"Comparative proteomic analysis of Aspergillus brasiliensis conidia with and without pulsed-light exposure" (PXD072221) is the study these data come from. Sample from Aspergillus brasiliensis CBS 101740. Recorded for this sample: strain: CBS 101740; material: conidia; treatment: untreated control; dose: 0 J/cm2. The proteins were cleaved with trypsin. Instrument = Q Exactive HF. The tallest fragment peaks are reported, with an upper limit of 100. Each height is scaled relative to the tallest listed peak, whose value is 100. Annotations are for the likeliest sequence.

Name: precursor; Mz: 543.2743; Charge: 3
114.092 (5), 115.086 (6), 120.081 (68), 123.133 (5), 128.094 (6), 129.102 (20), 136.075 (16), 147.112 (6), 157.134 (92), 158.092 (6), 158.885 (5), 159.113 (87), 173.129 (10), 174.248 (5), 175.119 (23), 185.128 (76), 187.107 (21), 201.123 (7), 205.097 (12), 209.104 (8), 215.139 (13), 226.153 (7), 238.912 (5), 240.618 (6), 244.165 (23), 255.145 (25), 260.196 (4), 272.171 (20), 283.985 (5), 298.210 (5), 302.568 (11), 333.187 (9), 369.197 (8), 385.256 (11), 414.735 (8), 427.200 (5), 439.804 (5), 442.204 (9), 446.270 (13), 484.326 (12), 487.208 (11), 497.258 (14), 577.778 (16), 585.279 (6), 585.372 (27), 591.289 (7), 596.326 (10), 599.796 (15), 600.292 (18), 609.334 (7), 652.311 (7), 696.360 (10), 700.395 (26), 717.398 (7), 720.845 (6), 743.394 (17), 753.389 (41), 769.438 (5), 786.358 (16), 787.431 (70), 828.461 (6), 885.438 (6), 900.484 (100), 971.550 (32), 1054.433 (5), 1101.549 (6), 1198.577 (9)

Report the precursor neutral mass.
Neutral mass = 3 × (m/z − 1.00728) = 1626.801 Da.

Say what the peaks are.
y(1): 175.119
y(3): 369.197
y(4): 497.258
y(5): 596.326
y(6): 743.394
b(2): 209.104
b(4): 487.208
b(5): 600.292
b(7): 786.358
b(8): 885.438
y(1)-NH3: 158.092
y(4)-NH3++: 240.618
imm(F): 120.081

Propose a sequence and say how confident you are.
HAMFLADVFVQGHR
Est. probability: 0.90
Another precursor seems to contribute: AIFGSYLASR [z=2] - b(2) 185.128, y(3) 333.187, y(4) 446.270, y(5) 609.334, y(7) 753.389